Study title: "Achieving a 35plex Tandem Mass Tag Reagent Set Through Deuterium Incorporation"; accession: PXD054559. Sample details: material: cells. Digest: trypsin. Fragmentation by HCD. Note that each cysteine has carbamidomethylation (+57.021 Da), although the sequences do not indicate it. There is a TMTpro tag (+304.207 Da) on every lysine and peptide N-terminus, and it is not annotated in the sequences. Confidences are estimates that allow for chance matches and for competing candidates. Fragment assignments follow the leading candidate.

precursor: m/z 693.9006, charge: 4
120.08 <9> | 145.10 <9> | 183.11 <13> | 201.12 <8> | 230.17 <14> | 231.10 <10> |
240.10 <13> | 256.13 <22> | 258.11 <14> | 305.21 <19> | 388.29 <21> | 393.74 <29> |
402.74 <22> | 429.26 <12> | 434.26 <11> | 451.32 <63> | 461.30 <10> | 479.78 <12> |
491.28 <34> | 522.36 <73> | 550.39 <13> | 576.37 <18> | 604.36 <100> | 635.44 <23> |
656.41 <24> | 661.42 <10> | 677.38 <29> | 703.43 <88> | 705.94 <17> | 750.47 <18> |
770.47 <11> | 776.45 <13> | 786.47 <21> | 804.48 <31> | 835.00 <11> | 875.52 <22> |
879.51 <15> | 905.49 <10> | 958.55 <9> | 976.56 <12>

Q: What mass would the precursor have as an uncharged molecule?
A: First m/z − 1.00728, then × 4: 2771.573 Da.

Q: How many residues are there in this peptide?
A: Peptide length = 17 residues.

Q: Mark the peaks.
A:
internal VT-H2O: 183.11
internal VT: 201.12
internal TE: 231.10
internal EQ-H2O: 240.10
internal EQ: 258.11
tag ion: 305.21
b1: 434.26
y1: 451.32
b2: 491.28
y2: 522.36
a3: 576.37
b3: 604.36
y3: 635.44
y6²⁺: 656.41
internal EVK: 661.42
internal KED: 677.38
b4: 703.43
y7²⁺: 705.94
y4: 750.47
y8²⁺: 770.47
internal VKED: 776.45
b5-H2O: 786.47
b5: 804.48
b6: 875.52
y5: 879.51
b7-H2O: 958.55
b7: 976.56

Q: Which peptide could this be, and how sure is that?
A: EGIVTATEQEVKEDIAK
Assignment confidence: 99%

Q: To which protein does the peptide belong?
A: Heat shock protein 75 kDa, mitochondrial (TRAP1, Q12931), residues 450 to 466.